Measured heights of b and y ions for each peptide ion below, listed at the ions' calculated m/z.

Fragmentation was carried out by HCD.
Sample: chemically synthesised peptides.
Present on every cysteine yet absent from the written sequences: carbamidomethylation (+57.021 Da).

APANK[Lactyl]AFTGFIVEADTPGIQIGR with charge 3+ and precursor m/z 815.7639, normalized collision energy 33
mz:169.097 int:3.3 <b2>,
mz:175.119 int:13.4 <y1>,
mz:232.140 int:13.0 <y2>,
mz:240.134 int:1.5 <b3>,
mz:345.224 int:8.7 <y3>,
mz:354.177 int:2.8 <b4>,
mz:370.724 int:17.4 <y7++>,
mz:421.248 int:3.3 <y8++>,
mz:437.227 int:0.9 <b8++>,
mz:465.738 int:3.6 <b9++>,
mz:473.283 int:15.1 <y4>,
mz:514.280 int:1.0 <y10++>,
mz:539.272 int:9.9 <b10++>,
mz:554.293 int:15.3 <b5>,
mz:586.367 int:4.3 <y5>,
mz:595.814 int:6.8 <b11++>,
mz:625.330 int:7.8 <b6>,
mz:643.389 int:14.1 <y6>,
mz:740.441 int:100.0 <y7>,
mz:772.399 int:7.9 <b7>,
mz:841.489 int:42.7 <y8>,
mz:873.446 int:6.6 <b8>,
mz:930.462 int:32.4 <b18++>,
mz:930.468 int:32.4 <b9>,
mz:956.516 int:41.3 <y9>,
mz:1027.553 int:31.3 <y10>,
mz:1046.557 int:6.6 <y19++>,
mz:1077.536 int:46.2 <b10>,
mz:1103.579 int:1.1 <y20++>,
mz:1156.596 int:31.7 <y11>,
mz:1190.620 int:24.0 <b11>,
mz:1255.664 int:14.9 <y12>,
mz:1289.689 int:4.5 <b12>,
mz:1368.748 int:1.6 <y13>,
mz:1418.731 int:1.2 <b13>

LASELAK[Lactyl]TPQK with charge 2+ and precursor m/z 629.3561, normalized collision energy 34
mz:147.113 int:17.7 <y1>,
mz:185.128 int:45.2 <b2>,
mz:272.160 int:18.5 <b3>,
mz:372.224 int:100.0 <y3>,
mz:401.203 int:15.9 <b4>,
mz:429.258 int:10.1 <y7++>,
mz:473.272 int:38.2 <y4>,
mz:673.388 int:45.3 <y5>,
mz:744.425 int:89.0 <y6>,
mz:857.509 int:52.1 <y7>,
mz:886.488 int:5.2 <b8>,
mz:986.552 int:22.7 <y8>,
mz:1073.584 int:49.9 <y9>,
mz:1144.621 int:15.3 <y10>

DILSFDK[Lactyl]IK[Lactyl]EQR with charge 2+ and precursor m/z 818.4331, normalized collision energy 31
mz:175.119 int:79.6 <y1>,
mz:229.118 int:100.0 <b2>,
mz:303.178 int:27.4 <y2>,
mz:342.202 int:11.0 <b3>,
mz:432.220 int:20.8 <y3>,
mz:576.303 int:15.1 <b5>,
mz:632.336 int:46.3 <y4>,
mz:691.330 int:3.8 <b6>,
mz:704.378 int:17.2 <y10++>,
mz:745.420 int:20.9 <y5>,
mz:945.536 int:32.9 <y6>,
mz:1060.563 int:22.6 <y7>,
mz:1207.632 int:11.4 <y8>,
mz:1294.664 int:45.3 <y9>,
mz:1407.748 int:14.7 <y10>

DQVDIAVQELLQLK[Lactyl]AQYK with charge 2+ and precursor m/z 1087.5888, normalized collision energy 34
mz:147.113 int:10.3 <y1>,
mz:244.093 int:100.0 <b2>,
mz:310.176 int:17.3 <y2>,
mz:343.161 int:17.0 <b3>,
mz:438.235 int:14.8 <y3>,
mz:458.188 int:36.2 <b4>,
mz:509.272 int:39.0 <y4>,
mz:642.309 int:15.1 <b6>,
mz:709.388 int:46.5 <y5>,
mz:822.472 int:27.2 <y6>,
mz:950.531 int:25.4 <y7>,
mz:1063.615 int:16.6 <y8>,
mz:1305.741 int:19.7 <y10>,
mz:1352.706 int:58.6 <b12>,
mz:1603.905 int:14.4 <y13>

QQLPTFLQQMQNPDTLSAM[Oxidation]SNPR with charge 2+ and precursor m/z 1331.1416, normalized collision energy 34
mz:175.119 int:30.8 <y1>,
mz:257.124 int:72.3 <b2>,
mz:272.172 int:56.7 <y2>,
mz:370.208 int:54.1 <b3>,
mz:386.215 int:11.8 <y3>,
mz:473.247 int:36.2 <y4>,
mz:620.282 int:15.1 <y5>,
mz:691.319 int:23.7 <y6>,
mz:715.377 int:47.1 <b6>,
mz:778.351 int:26.9 <y7>,
mz:828.461 int:13.5 <b7>,
mz:891.435 int:12.6 <y8>,
mz:992.483 int:35.0 <y9>,
mz:1084.579 int:12.6 <b9>,
mz:1204.563 int:100.0 <y11>,
mz:1318.606 int:39.3 <y12>,
mz:1446.664 int:25.7 <y13>,
mz:1577.705 int:27.0 <y14>,
mz:1705.763 int:17.2 <y15>,
mz:1770.848 int:12.4 <b15>

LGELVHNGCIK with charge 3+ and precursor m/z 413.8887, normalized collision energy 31
mz:147.113 int:32.6 <y1>,
mz:171.113 int:17.8 <b2>,
mz:260.197 int:11.4 <y2>,
mz:300.155 int:55.1 <b3>,
mz:325.187 int:2.3 <b6++>,
mz:364.679 int:45.9 <y6++>,
mz:420.228 int:1.2 <y3>,
mz:470.755 int:25.4 <y8++>,
mz:477.249 int:17.1 <y4>,
mz:490.735 int:0.8 <b9++>,
mz:512.308 int:1.0 <b5>,
mz:535.277 int:11.1 <y9++>,
mz:563.787 int:100.0 <y10++>,
mz:591.292 int:32.5 <y5>,
mz:649.367 int:1.1 <b6>,
mz:728.351 int:70.3 <y6>,
mz:820.431 int:0.2 <b8>,
mz:827.419 int:17.2 <y7>,
mz:940.503 int:6.4 <y8>,
mz:980.462 int:5.1 <b9>